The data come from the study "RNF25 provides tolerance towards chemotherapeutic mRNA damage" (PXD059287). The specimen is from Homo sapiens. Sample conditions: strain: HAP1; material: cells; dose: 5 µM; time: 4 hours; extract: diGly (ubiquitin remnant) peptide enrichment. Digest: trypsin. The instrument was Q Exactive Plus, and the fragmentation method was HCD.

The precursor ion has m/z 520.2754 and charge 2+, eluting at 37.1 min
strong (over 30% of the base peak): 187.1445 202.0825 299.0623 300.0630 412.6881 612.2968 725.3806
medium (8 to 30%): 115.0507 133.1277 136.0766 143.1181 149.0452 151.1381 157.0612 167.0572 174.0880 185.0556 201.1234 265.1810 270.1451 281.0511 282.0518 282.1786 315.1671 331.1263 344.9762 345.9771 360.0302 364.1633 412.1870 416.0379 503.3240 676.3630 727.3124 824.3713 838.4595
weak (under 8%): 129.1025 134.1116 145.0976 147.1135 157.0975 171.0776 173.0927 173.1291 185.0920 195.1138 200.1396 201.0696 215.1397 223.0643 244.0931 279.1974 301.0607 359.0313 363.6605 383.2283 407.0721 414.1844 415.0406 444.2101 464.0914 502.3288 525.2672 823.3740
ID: SNILSNEMK[Label:2H(4)] (99%)
Modifications: a SILAC label on K9 | Formula: C42H70[2H]4N12O16S | Calculated mass: 1038.5318 Da | Mass error: +4.3 ppm | Intensity explained: 35% | Backbone bonds with an ion: 6 of 8 | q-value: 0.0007 | Protein match: Structural maintenance of chromosomes protein 4 (SMC4, Q9NTJ3) | Observed mass: 1038.536 Da
Assignments:
y1	151.1381
y2	282.1786
y4	525.2672
y5	612.2968
y6	725.3806
y7	838.4595
b2	202.0825
b3	315.1671
y1-H2O	133.1277
y1-NH3	134.1116
b2-NH3	185.0556
a2	174.0880
SNE internal	331.1263
LSNE internal	444.2101